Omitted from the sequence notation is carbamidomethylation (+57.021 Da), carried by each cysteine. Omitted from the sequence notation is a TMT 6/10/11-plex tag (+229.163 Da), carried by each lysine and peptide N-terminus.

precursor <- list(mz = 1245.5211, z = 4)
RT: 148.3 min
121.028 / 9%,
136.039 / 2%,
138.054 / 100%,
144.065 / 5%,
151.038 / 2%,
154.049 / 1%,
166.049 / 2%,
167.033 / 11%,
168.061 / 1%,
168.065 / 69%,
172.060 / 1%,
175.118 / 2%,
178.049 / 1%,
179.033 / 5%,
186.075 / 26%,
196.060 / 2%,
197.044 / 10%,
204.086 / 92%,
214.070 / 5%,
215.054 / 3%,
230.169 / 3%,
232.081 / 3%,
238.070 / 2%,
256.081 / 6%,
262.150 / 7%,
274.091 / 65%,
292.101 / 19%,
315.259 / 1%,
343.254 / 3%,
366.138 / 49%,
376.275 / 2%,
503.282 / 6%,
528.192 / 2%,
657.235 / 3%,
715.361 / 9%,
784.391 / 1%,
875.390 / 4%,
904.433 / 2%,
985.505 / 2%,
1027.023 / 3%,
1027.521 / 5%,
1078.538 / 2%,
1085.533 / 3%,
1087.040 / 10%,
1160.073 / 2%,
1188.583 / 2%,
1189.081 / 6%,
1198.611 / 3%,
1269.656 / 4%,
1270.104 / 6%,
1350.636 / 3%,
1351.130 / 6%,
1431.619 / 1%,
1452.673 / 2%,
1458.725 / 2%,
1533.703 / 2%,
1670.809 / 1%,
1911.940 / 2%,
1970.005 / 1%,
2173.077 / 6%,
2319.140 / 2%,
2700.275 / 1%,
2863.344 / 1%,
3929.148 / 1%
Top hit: LCPDCPLLAPLN(+3007.06)DSR at M+2, highly likely
PTMs: an N-glycan of composition HexNAc5Hex6Fuc1NeuAc3 on N12
Formula: C196[13C]4H327N30[15N]O109S2
Protein's organism: Bos taurus
Peak labels:
ion	m/z
y1	175.12
y2	262.15
b1	343.25
b2	503.28
b4	715.36
b5	875.39
b7	1085.53
b8	1198.61
b9	1269.66
a1	315.26
HexNAc fragment oxonium	138.05
HexNAc fragment oxonium	144.07
HexNAc-2H2O oxonium	168.07
HexNAc-H2O oxonium	186.08
HexNAc oxonium	204.09
NeuAc-H2O oxonium	274.09
NeuAc oxonium	292.10
HexHexNAc oxonium	366.14
Hex2HexNAc oxonium	528.19
HexHexNAcNeuAc oxonium	657.24
Y0(2+)	985.51
Y1(2+)	1087.04
Y1+Fuc(2+)	1160.07
Y2(2+)	1188.58
Y4(2+)	1350.64
Y0	1970.01
Y1	2173.08
Y1+Fuc	2319.14
Y4	2700.28
cleaved tag	230.17
Y2(2+) M+1	1189.08
Y4(2+) M+1	1351.13

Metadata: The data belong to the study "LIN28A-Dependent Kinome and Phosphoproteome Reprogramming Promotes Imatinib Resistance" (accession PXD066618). Taxon: Homo sapiens. Experimental condition: material: cells; medium: IMDM with GlutaMAX and 10% fetal bovine serum; extract: pSer/pThr phosphopeptides (Ti4+-IMAC). Enzyme used for proteolysis: trypsin. The peptide ions were fragmented by HCD; the mass spectrometer was Q Exactive Plus.